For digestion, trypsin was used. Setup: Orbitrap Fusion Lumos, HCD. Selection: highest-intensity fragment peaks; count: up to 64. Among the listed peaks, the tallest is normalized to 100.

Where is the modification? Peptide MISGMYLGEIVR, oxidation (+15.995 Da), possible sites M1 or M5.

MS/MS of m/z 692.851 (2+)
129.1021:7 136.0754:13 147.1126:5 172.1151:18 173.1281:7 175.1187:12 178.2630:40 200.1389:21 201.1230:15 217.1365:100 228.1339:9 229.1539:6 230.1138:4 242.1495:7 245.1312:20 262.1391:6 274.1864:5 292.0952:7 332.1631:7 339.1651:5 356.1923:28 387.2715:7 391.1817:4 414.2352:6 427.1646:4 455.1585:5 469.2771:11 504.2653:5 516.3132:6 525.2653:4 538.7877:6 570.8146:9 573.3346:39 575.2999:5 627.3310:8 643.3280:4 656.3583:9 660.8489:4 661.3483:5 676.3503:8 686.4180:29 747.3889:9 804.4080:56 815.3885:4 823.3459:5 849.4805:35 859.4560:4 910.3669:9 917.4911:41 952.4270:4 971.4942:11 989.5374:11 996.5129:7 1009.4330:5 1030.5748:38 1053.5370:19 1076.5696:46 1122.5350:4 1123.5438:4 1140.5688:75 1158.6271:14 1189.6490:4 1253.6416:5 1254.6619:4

There is a fit between b2 at 245.1312, y9 at 1053.5370 and y10 at 1140.5688 and M5, and none between b2 at 245.1312, y9 at 1053.5370 and y10 at 1140.5688 and M1. The peptide is MISGM(+15.99)YLGEIVR, with the modification on M5.

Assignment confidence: 99%
Labelled peaks: 217.1365 = a2, 1140.5688 = y10, 1076.5696 = y10-64, 573.3346 = y5, 849.4805 = y7, 686.4180 = y6, 245.1312 = b2, 1053.5370 = y9, 201.1230 = internal IS, 136.0754 = imm. Y, 175.1187 = y1, 989.5374 = y9-64, 627.3310 = y11^2, 996.5129 = y8, 387.2715 = y3, 173.1281 = internal IS-28, 332.1631 = b3, 292.0952 = internal SGM(+15.99), 516.3132 = y4, 1253.6416 = y11, 274.1864 = y2, 455.1585 = internal SGM(+15.99)Y, 661.3483 = parent-64^2 iso1, 1123.5438 = y10-17, 1189.6490 = y11-64, 660.8489 = parent-64^2
Likely co-fragmented peptide: NLQLLGATAIEDK [z=2] - 147.1126 = y1, 228.1339 = b2, 262.1391 = y2, 356.1923 = b3, 391.1817 = y3, 469.2771 = b4, 504.2653 = y4, 575.2999 = y5, 676.3503 = y6, 747.3889 = y7, 804.4080 = y8, 917.4911 = y9, 1030.5748 = y10, 1158.6271 = y11